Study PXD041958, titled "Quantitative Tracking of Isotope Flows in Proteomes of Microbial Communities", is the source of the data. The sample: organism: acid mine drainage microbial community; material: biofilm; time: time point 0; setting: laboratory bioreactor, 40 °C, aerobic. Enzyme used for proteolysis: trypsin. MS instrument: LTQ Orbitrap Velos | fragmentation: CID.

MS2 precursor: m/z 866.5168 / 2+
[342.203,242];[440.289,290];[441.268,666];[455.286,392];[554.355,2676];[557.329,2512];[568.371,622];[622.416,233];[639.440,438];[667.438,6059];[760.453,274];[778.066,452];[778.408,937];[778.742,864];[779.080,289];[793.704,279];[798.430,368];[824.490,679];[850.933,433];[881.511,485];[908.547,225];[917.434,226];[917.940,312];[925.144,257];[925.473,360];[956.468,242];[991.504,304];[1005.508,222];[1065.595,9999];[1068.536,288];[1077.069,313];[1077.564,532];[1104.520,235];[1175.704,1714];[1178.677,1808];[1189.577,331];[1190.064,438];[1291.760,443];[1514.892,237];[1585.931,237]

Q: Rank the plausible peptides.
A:
  IVEVILPSGPGLPELAK (99%)

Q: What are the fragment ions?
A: 342.203 (b3) | 441.268 (b4) | 455.286 (internal-EVIL) | 554.355 (b5) | 557.329 (y5) | 667.438 (b6) | 824.490 (y8) | 881.511 (y9) | 908.547 (b9) | 1065.595 (y11) | 1175.704 (b12) | 1178.677 (y12) | 1291.760 (y13) | 1514.892 (b15) | 1585.931 (b16)

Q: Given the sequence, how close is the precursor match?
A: Expected m/z 866.5164; deviation +0.5 ppm.

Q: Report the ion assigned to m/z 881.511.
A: The signal at m/z 881.511 corresponds to y9, namely the last 9 residues (GPGLPELAK), charge 1+.